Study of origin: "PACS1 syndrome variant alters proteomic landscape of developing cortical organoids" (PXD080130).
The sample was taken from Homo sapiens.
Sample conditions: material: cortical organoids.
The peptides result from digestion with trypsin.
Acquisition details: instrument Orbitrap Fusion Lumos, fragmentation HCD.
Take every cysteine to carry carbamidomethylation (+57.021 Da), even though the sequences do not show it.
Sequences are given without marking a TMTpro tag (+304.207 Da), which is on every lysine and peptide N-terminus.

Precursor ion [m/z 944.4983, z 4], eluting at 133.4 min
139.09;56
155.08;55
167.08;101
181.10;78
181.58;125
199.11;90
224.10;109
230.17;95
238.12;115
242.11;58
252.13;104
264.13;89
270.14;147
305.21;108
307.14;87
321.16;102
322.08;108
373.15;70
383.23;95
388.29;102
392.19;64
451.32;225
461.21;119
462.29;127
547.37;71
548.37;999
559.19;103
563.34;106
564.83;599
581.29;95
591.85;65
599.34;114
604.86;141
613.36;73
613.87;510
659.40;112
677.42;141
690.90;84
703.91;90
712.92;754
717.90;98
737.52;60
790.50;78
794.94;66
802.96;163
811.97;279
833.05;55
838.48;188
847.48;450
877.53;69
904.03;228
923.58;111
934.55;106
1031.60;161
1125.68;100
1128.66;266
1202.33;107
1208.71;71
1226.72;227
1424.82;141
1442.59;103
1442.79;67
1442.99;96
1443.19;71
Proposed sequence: KADTTTPTPTAILAPGS[+79.9663]PAS[+79.9663]PPGSLEPK
Estimated probability: 98%
Modified residues: phosphorylation on S17 and phosphorylation on S20
Formula: C143[13C]21H273N33[15N]6O56P2
Matched intensity: 78%
Backbone bonds with an ion: 16 of 27
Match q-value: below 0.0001
Protein match: Bromodomain-containing protein 2 (BRD2, P25440)
Protein positions: 282-309
Organism: Homo sapiens
Stretches of unproven order: A2-D3, P7-T8, P9-T10, L13-S20
Interpreted peaks: 548.37 = y2, 712.92 = b8++, 564.83 = y8++, 613.87 = b6++, 847.48 = b11++, 811.97 = b10++, 1128.66 = y8, 904.03 = b12++, 1226.72 = b6, 451.32 = y1, 838.48 = b11-H2O++, 802.96 = b10-H2O++, 1031.60 = y7, 270.14 = int. PTA, 604.86 = b6-H2O++, 1424.82 = b8, 677.42 = y3, 462.29 = b3++, 599.34 = y9-H3PO4++, 659.40 = y3-H2O, 923.58 = b3, 224.10 = int. PGS-H2O, 305.21 = cleaved tag, 322.08 = int. PGS[+79.9663], 563.34 = b5++, 934.55 = y6, 252.13 = int. PPG, 1125.68 = b5, 581.29 = int. PPGSLE, 383.23 = int. PTAI, 199.11 = int. TP, 703.91 = b8-H2O++, 790.50 = y4, 181.10 = int. TP-H2O, 1208.71 = b6-H2O, 877.53 = y5, 737.52 = b1, 242.11 = int. PGS, 155.08 = int. PG